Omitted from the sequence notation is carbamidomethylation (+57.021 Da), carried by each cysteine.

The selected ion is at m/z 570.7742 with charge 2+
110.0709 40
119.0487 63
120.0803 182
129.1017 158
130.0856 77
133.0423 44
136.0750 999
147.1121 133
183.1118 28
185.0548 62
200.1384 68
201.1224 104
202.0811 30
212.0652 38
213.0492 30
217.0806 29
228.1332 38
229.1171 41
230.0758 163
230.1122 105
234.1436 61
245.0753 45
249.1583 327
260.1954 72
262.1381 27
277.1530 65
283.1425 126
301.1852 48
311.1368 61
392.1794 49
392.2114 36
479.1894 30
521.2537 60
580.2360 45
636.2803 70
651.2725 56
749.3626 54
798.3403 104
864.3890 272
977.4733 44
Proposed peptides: {"YLDIDEGTSK": 0.99}
Mods: none
Molecular formula: C49H77N11O20
Precursor mass error: -0.7 ppm
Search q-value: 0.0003
Observed mass: 1139.534 Da
What each peak is: y1 = 147.1121, y2 = 234.1436, y4 = 392.2114, y5 = 521.2537, y6 = 636.2803, y7 = 749.3626, y8 = 864.3890, y9 = 977.4733, b2 = 277.1530, b3 = 392.1794, y1-H2O = 129.1017, y1-NH3 = 130.0856, a2 = 249.1583, internal LD-CO = 201.1224, internal DE-CO = 217.0806, internal LD = 229.1171, internal DE = 245.0753, immonium Y = 136.0750

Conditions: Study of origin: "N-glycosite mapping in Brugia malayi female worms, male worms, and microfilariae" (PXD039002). The sample under study is from Brugia malayi. Enzyme: trypsin. Tandem mass spectra were obtained on Q Exactive by means of HCD fragmentation.